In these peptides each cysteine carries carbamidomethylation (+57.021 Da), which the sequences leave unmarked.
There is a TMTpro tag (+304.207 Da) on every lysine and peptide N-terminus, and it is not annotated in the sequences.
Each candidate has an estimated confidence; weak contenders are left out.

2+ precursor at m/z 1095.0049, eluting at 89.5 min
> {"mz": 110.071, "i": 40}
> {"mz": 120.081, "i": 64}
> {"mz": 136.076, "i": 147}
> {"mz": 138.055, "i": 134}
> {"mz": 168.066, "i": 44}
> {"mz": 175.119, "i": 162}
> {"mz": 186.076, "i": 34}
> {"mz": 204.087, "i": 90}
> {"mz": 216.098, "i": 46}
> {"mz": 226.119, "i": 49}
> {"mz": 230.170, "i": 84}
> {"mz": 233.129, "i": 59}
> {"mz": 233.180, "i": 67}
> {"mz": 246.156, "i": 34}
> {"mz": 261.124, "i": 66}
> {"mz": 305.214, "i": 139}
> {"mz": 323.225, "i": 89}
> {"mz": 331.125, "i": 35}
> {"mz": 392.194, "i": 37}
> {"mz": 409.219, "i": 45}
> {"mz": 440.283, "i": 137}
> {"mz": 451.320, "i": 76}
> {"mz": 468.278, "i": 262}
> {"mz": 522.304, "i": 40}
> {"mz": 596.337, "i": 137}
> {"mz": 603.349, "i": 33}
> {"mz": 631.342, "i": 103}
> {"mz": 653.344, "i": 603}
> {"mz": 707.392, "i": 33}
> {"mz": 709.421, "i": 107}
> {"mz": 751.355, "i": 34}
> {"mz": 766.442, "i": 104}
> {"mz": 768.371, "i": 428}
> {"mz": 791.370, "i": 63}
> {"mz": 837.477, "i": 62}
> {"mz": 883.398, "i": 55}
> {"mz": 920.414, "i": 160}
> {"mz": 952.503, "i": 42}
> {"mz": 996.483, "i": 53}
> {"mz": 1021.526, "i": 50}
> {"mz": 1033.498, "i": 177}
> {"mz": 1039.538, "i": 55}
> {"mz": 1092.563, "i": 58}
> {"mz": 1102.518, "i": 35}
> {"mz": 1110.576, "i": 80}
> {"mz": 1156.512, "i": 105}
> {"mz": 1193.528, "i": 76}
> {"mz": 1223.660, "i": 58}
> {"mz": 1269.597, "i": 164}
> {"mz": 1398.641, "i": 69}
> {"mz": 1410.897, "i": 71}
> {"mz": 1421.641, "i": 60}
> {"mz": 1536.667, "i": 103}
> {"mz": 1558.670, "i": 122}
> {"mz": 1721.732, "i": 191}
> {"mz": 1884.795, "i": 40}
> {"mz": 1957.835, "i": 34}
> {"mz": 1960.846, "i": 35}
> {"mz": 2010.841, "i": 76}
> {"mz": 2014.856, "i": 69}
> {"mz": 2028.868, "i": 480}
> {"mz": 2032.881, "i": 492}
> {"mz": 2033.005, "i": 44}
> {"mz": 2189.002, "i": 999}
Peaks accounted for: y1 at 175.119, y2 at 246.156, y3 at 409.219, y4 at 522.304, y5 at 653.344, y6 at 768.371, y7 at 883.398, y8 at 996.483, y9 at 1156.512, y10 at 1269.597, y11 at 1398.641, y12 at 1558.670, y13 at 1721.732, b1 at 468.278, b2 at 631.342, b3 at 791.370, b4 at 920.414, b5 at 1033.498, b6 at 1193.528, b8 at 1421.641, b9 at 1536.667, y3-NH3 at 392.194, a1 at 440.283, a2 at 603.349, parent at 2189.002, imm. Y at 136.076, cleaved tag at 305.214
Putative peptide: YYCELCLDDMLYAR (0.99)
Modifications: only the fixed ones | Chemical formula: C90[13C]7H146N20[15N]2O29S3 | Calculated monoisotopic mass: 2187.9964 Da | Mass error: -0.5 ppm | Share of listed intensity explained: 59% | Observed mass: 2187.995 Da | Order taken from the database: none

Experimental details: Taxon: Rattus norvegicus. The digesting enzyme was trypsin. Spectrometer: Q Exactive HF.